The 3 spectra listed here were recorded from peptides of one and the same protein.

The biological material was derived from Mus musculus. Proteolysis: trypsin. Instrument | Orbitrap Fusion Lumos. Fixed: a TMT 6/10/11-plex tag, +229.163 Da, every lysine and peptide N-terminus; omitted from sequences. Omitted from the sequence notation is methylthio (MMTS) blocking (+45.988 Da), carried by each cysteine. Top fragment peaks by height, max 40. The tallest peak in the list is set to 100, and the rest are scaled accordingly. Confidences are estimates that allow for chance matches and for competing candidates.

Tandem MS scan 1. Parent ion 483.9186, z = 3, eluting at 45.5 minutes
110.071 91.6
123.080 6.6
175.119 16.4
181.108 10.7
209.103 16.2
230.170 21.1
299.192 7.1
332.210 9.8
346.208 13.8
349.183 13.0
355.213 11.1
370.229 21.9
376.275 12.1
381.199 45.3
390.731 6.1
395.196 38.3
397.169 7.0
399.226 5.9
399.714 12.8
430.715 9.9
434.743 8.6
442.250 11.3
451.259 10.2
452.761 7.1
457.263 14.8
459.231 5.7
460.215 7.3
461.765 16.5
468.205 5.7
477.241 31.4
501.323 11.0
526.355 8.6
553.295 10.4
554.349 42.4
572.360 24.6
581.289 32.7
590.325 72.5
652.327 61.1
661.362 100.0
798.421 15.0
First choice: S[Phospho]ALAHALQSSR (99%)
Peak annotations: immonium H 110.07, y1 175.12, int AH-CO 181.11, int AH 209.10, cleaved tag 230.17, b5-H3PO4^2 346.21, y3 349.18, b2-H3PO4 370.23, b5^2 395.20, b1 397.17, y7^2 399.71, b6^2 430.72, precursor-H3PO4^3 451.26, y4-H2O 459.23, y4-NH3 460.22, b2 468.21, y4 477.24, a3 553.30, b4-H3PO4 554.35, b3 581.29, y5 590.33, b4 652.33, y6 661.36, y7 798.42

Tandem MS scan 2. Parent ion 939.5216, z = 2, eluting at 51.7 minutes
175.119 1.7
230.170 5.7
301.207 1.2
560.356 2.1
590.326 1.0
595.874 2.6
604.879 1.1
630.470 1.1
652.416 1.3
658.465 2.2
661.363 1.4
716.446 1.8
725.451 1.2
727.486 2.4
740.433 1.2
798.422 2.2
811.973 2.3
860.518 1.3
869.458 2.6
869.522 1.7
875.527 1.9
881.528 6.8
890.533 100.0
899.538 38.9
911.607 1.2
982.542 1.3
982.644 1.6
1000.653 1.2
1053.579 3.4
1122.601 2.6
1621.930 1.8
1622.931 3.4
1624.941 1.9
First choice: AKS[Phospho]ALAHALQSSR (99%)
Peak annotations: y1 175.12, cleaved tag 230.17, b1 301.21, b7-H3PO4^2 560.36, y5 590.33, b8-H3PO4^2 595.87, a2 630.47, b9-H3PO4^2 652.42, b2 658.47, y6 661.36, b10-H3PO4^2 716.45, b3-H3PO4 727.49, y12-H3PO4^2 740.43, y7 798.42, y8 869.46, precursor-H3PO4^2 890.53, b5-H3PO4 911.61, y9 982.54, b6-H3PO4 982.64, y10 1053.58, y11-H3PO4 1122.60

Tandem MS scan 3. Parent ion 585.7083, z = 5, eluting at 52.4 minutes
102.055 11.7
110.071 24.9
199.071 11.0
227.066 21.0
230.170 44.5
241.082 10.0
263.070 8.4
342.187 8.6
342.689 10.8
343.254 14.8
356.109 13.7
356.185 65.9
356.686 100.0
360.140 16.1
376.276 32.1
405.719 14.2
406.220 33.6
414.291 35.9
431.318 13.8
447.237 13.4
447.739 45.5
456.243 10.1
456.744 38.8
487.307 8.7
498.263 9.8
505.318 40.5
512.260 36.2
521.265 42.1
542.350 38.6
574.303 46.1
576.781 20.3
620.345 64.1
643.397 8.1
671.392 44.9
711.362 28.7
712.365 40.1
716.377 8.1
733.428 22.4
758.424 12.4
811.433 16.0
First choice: LAQESTM[Oxidation]DVENDKQQLDEK (99%)
Peak annotations: immonium E 102.06, cleaved tag 230.17, b1 343.25, y1 376.28, b2 414.29, y2-H2O 487.31, y2 505.32, b3 542.35, y3 620.35, a4 643.40, b4 671.39, int ENDK 716.38, y4 733.43, b5 758.42

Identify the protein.
Myosin-1 (Myh1, Q5SX40).